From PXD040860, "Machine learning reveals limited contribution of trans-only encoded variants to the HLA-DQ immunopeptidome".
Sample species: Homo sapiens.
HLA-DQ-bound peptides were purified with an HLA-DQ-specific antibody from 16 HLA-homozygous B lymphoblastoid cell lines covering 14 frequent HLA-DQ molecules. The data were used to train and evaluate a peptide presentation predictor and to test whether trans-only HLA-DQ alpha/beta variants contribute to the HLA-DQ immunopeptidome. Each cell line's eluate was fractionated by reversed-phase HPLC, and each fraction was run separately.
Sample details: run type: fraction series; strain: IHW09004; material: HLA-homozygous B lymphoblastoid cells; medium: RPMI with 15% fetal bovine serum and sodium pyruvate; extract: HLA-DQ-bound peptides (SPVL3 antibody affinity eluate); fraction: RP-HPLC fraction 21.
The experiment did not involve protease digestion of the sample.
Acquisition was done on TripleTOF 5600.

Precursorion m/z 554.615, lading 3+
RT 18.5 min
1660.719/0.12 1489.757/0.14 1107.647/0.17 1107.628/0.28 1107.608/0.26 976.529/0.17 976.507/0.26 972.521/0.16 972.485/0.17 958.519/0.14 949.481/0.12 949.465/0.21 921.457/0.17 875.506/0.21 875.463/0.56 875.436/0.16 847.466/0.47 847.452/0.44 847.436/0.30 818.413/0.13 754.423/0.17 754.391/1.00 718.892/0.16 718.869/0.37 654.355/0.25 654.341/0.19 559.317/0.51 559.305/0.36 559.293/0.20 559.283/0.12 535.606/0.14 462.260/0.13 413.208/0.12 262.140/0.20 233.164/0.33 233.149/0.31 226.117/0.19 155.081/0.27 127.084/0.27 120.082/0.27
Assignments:
754.391 → y13 2+
718.869 → y12 2+
559.305 → y5
120.082 → immonium F
155.081 → b2
654.355 → PAELRS internal
262.140 → y2
654.341 → y11 2+
226.117 → b3
972.485 → b9
535.606 → y14 3+
1489.757 → y13-H2O
462.260 → y4
Candidates:
1. GPAELRSFNMPSLDK (secure)
Modified residues: none
Monoisotopic mass: 1660.8243 Da
Explained intensity: 36%
Bonds covered: 8 of 14
Measured neutral mass: 1660.823 Da
Residues the ladder does not order: L5-N9, S12-L13, D14-K15